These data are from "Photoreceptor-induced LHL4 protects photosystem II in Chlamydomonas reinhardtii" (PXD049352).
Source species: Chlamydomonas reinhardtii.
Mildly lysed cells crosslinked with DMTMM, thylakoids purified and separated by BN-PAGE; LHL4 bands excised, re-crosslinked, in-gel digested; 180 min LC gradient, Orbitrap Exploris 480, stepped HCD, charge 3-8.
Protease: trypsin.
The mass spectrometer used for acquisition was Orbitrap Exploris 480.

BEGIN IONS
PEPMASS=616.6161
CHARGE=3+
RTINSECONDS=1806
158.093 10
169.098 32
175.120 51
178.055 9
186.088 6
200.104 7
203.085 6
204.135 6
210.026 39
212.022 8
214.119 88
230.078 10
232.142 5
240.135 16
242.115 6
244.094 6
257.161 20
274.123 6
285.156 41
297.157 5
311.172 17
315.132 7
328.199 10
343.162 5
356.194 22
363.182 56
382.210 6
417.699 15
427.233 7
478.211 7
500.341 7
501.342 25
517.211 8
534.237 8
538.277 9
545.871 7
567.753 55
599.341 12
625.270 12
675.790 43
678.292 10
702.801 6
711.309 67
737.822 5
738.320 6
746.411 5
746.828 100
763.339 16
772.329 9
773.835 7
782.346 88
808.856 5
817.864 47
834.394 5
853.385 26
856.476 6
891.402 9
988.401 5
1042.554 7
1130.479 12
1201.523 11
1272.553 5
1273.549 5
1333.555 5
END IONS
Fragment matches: 175.120 [y1 +R], 232.142 [y2 +G], 363.182 [y3 +M], 478.211 [y4 +D], 678.292 [y6 +AE], 834.394 [y7 +R], 417.699 [y7++], 567.753 [y10++ +AND], 625.270 [y11++ +D], 675.790 [y12++ +T], 711.309 [y13++ +A], 746.828 [y14++ +A], 782.346 [y15++ +A], 817.864 [y16++ +A], 853.385 [y17++ +A], 214.119 [b3 +AAA], 285.156 [b4 +A], 356.194 [b5 +A], 427.233 [b6 +A], 808.856 [b17++], 158.093 [y1-NH3], 1333.555 [y12-NH3], 702.801 [y13-NH3++], 737.822 [y14-H2O++], 738.320 [y14-NH3++], 773.835 [y15-NH3++], 257.161 [a4], 328.199 [a5], 186.088 [int AN], 230.078 [int ND]
Candidate sequences:
1. AAAAAAATDANDRAEDMGR - 99%
Modifications: none
Precursor error: +2.0 ppm
Backbone bonds with an ion: 14 of 18
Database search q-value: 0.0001
From protein: Uncharacterized protein (CHLRE_06g255100v5, A0A2K3DMB8)
Position in protein: 484-502